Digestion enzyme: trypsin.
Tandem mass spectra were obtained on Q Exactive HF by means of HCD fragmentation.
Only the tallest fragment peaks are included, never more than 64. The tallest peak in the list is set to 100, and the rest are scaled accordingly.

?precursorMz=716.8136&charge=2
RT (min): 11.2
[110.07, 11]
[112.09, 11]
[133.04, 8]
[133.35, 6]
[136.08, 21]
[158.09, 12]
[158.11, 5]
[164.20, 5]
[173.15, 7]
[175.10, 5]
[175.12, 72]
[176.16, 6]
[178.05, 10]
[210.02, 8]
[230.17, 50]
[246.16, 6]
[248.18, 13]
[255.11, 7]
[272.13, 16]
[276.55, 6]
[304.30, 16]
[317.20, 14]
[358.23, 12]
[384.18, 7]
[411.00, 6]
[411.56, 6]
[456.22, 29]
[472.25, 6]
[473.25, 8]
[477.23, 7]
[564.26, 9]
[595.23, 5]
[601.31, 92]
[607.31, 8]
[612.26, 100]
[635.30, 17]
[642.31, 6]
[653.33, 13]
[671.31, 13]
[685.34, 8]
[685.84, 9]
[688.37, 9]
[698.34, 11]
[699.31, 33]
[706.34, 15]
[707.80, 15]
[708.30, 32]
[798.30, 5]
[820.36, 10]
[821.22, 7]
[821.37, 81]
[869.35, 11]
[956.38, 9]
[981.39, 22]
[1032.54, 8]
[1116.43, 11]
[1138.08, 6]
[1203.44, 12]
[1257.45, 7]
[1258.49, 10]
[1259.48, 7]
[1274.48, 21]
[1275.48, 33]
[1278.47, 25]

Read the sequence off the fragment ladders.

The precursor at m/z 716.8136 with charge 2+ has a neutral mass of 1431.613 Da.

Here is the y series, read from the C-terminus and starting from water plus a proton (19.018):
y1 175.12: +156.10 = R
y ion 612.26: +437.14 = an unassigned stretch
y ion 798.30: +186.04 = an unassigned stretch
y ion 869.35: +71.05 = A
y ion 956.38: +87.03 = S
y ion 1116.43: +160.05 = C(+57.02)
End of the y ladder to MH+: 316.19 = S with the terminal +229.16

Stepping through the b ions from the N-terminus, beginning from a proton (1.007):
b1 317.20: +316.19 = S with the terminal +229.16
b2 477.23: +160.03 = C(+57.02)
b3 564.26: +87.03 = S
b4 635.30: +71.04 = A
b5 706.34: +71.04 = A
b6 821.37: +115.03 = D
b7 981.39: +160.02 = C(+57.02)
b9 1258.49: +277.10 = tentatively N + Y, order unknown
What remains between the final b ion and the whole peptide (MH+, less water)? 156.12 = R

Result: [TMT6plex]-SC[Carbamidomethyl]SAADC[Carbamidomethyl][277.10 Da]R, incomplete where a mass is shown.

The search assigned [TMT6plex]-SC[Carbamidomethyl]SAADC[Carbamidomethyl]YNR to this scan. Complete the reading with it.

YN accounts for the 277.10 gap (calc. 277.106).
Its calculated mass is 1431.607 Da, and the precursor gives 1431.613.

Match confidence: firm
Labelled peaks: 112.09 -> imm R-NH3, 133.04 -> imm C(cam), 136.08 -> imm Y, 158.09 -> y1-NH3, 175.12 -> y1, 230.17 -> tag ion, 272.13 -> y2-NH3, 317.20 -> b1, 477.23 -> b2, 564.26 -> b3, 595.23 -> y4-NH3, 612.26 -> y4, 635.30 -> b4, 706.34 -> b5, 707.80 -> precursor-H2O 2+, 708.30 -> precursor-NH3 2+, 798.30 -> y6, 821.37 -> b6, 869.35 -> y7, 956.38 -> y8, 981.39 -> b7, 1116.43 -> y9, 1258.49 -> b9